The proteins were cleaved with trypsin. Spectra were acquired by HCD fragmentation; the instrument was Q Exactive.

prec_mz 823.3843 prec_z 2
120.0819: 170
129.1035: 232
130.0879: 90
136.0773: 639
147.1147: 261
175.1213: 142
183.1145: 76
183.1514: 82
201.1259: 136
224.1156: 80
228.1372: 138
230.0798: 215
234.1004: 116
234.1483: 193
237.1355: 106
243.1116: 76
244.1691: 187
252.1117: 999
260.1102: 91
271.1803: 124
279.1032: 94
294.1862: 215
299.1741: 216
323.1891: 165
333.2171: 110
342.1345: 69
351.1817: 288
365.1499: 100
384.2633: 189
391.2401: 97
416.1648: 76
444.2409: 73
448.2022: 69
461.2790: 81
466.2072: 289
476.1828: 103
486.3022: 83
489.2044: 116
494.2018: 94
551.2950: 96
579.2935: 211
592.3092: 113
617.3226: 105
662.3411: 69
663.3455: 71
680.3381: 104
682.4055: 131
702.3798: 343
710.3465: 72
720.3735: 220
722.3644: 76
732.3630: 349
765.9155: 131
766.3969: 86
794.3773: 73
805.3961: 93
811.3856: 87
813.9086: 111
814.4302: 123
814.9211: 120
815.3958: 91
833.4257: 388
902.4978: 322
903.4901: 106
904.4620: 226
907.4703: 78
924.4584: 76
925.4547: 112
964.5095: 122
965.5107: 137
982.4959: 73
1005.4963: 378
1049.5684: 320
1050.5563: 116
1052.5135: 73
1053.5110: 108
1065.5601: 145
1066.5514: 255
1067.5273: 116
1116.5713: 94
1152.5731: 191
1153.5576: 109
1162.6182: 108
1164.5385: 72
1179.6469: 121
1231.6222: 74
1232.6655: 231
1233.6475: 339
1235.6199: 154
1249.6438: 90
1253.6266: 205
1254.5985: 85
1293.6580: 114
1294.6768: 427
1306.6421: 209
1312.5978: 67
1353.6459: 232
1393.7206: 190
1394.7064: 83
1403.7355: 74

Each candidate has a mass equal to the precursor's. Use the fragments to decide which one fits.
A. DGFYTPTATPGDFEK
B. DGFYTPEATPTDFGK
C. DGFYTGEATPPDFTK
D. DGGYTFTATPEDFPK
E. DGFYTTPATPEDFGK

DGGYTFTATPEDFPK, choice D.

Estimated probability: 0.99
Labelled peaks:
120.0819	immonium F
129.1035	y1-H2O
130.0879	y1-NH3
136.0773	immonium Y
147.1147	y1
230.0798	b3
244.1691	y2
391.2401	y3
476.1828	b5-H2O
494.2018	b5
732.3630	y6
815.3958	y7-H2O
833.4257	y7
904.4620	y8
1005.4963	y9
1152.5731	y10
1235.6199	y11-H2O
1253.6266	y11